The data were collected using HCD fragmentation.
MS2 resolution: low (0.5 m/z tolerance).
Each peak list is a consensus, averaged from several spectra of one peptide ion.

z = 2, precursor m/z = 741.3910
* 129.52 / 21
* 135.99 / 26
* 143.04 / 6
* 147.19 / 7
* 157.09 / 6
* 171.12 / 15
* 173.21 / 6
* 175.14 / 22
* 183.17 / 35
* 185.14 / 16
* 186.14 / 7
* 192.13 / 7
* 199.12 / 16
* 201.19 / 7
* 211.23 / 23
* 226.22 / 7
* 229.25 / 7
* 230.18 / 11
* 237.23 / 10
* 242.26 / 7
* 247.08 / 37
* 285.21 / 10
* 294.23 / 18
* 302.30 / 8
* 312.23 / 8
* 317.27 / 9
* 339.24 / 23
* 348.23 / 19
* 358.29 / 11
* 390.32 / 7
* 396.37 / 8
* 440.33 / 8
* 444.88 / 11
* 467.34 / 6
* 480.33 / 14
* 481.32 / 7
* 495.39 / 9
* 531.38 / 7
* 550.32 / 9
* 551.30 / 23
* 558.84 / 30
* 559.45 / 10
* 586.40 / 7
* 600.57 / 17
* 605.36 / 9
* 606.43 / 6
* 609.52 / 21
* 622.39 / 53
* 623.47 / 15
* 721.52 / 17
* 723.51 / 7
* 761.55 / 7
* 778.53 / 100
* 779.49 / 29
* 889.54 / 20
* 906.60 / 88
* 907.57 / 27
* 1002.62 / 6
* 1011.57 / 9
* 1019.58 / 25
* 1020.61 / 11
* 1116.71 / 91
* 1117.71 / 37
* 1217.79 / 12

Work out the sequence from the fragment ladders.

The neutral mass calculated from the precursor m/z 741.3910 and charge 2+ is 1480.767 Da.

y series, reading in from the C-terminus, initial value water plus a proton (19.018):
y1 175.14: +156.12 = R
y3 317.27: +142.13 = perhaps A + A
y4 480.33: +163.06 = Y
y5 551.30: +70.97 = A
y6 622.39: +71.09 = A
y7 721.52: +99.13 = V
y8 778.53: +57.01 = G
y9 906.60: +128.07 = K/Q
y10 1019.58: +112.98 = L/I
y11 1116.71: +97.13 = P
y12 1217.79: +101.08 = T
Last y -> MH+ (whole peptide): 263.98 = a gap that fits T + Y (order open)

Reading, N- to C-terminus: [263.98]TPL(K/Q)GVAAY[142.13]R (unresolved stretches are given as masses). L = Leu or Ile.

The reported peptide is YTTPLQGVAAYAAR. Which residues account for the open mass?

263.98 = YT (calculated 264.111)
142.13 = AA (calculated 142.074)
The whole peptide comes to 1480.767 Da, against 1480.767 measured.

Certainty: 99%
What each peak is:
y(1)-H2O+	157.09
y(1)+	175.14
y(2)-NH3+	229.25
a(2)+	237.23
b(2)-H2O+	247.08
y(3)+	317.27
b(3)-H2O+	348.23
y(4)+	480.33
y(5)+	551.30
y(11)++	558.84
y(12)-H2O++	600.57
y(6)-NH3+	605.36
y(12)++	609.52
y(6)+	622.39
y(6)+ iso1	623.47
y(7)+	721.52
y(8)+	778.53
y(8)+ iso1	779.49
y(9)-NH3+	889.54
y(9)+	906.60
y(9)+ iso1	907.57
y(10)+	1019.58
y(10)+ iso1	1020.61
y(11)+	1116.71
y(11)+ iso1	1117.71
y(12)+	1217.79